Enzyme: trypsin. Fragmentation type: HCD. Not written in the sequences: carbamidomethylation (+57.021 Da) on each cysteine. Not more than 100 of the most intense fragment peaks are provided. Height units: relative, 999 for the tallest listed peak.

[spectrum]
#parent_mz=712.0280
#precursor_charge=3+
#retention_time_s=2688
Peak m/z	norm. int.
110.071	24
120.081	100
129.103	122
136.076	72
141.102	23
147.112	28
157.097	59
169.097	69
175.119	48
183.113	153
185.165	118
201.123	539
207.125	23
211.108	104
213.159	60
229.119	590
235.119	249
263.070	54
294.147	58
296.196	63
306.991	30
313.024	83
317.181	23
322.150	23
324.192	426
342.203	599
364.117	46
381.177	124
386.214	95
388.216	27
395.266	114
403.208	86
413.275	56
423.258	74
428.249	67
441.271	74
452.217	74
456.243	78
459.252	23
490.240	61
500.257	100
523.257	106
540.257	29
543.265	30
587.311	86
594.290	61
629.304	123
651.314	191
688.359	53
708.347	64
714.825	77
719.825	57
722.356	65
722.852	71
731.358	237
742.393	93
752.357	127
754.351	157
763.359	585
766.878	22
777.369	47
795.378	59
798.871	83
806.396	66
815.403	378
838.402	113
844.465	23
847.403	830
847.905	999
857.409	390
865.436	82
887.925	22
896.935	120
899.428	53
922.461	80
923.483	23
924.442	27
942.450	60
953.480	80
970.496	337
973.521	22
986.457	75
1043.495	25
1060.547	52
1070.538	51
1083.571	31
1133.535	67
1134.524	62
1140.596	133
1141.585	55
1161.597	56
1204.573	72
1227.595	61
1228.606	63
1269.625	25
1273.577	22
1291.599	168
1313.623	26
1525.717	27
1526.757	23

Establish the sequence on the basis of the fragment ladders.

The precursor sits at m/z 712.0280 with charge 3+, so the neutral mass is 2133.062 Da.

y series, read from the C-terminus, beginning at water plus a proton (19.018):
y1 147.112: +128.094 = K
y2 294.147: +147.035 = M(+15.99)
y3 381.177: +87.030 = S
y4 452.217: +71.040 = A
y5 523.257: +71.040 = A
y6 594.290: +71.033 = A
y7 651.314: +57.024 = G
y8 752.357: +101.043 = T
y9 899.428: +147.071 = F
y10 986.457: +87.029 = S
y11 1133.535: +147.078 = F
y12 1204.573: +71.038 = A
y13 1291.599: +87.026 = S
y15 1525.717: +234.118 = a gap that may be A + Y, or F + S, or H + P (this step gives no order)
What is left from the last y ion to MH+: 608.35 = residues left unassigned

From a start of one proton (1.007), the b ions read from the N-terminal end:
b2 229.119: +228.112 = a gap that may be D + L/I, or E + V, or M + P (this step gives no order)
b3 342.203: +113.084 = L/I
b4 441.271: +99.068 = V

From b 441.271, y 1525.717 and the neutral mass: 168.09 = a gap that may be A + P (this step gives no order)

From these steps alone: [gap 228.112]LV[gap 168.09][gap 234.118]SAFSFTGAAASM(+15.99)K. Each L may be isoleucine.

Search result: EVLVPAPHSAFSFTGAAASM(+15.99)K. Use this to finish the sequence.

EV weighs 228.111, for the gap of 228.112.
PA weighs 168.090, for the gap of 168.09.
PH weighs 234.112, for the gap of 234.118.
Peptide mass: 2133.056 Da (calculated).

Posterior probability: 0.99
Annotation: 847.905 is y17^2+ isotope, 847.403 is y17^2+, 342.203 is b3, 229.119 is b2, 763.359 is y15^2+, 201.123 is a2, 324.192 is b3-18, 815.403 is y17-64^2+, 235.119 is int PH, 731.358 is y15-64^2+, 651.314 is y7, 1291.599 is y13, 754.351 is y15-18^2+, 752.357 is y8, 381.177 is y3, 129.103 is y1-18, 896.935 is y18^2+, 185.165 is int VL-28, 838.402 is y17-18^2+, 523.257 is y5, 211.108 is b2-18, 120.081 is imm F, 742.393 is b14^2+, 403.208 is int PAPH, 587.311 is y7-64, 798.871 is y16^2+, 953.480 is y19^2+, 922.461 is y10-64, 714.825 is y14^2+, 986.457 is y10, 452.217 is y4, 423.258 is b4-18, 441.271 is b4, 1204.573 is y12, 169.097 is int PA, 1133.535 is y11, 806.396 is b16^2+, 1228.606 is y13-64 isotope, 594.290 is y6, 1227.595 is y13-64, 490.240 is int PAPHS, 213.159 is int VL, 294.147 is y2, 413.275 is a4, 688.359 is y8-64, 899.428 is y9, 540.257 is int PHSAF, 147.112 is y1, 1525.717 is y15, 388.216 is y4-64, 110.071 is imm H, 322.150 is int PHS, 317.181 is y3-64, 207.125 is int PH-28, 141.102 is int PA-28, 766.878 is y16-64^2+, 887.925 is y18-18^2+, 1273.577 is y13-18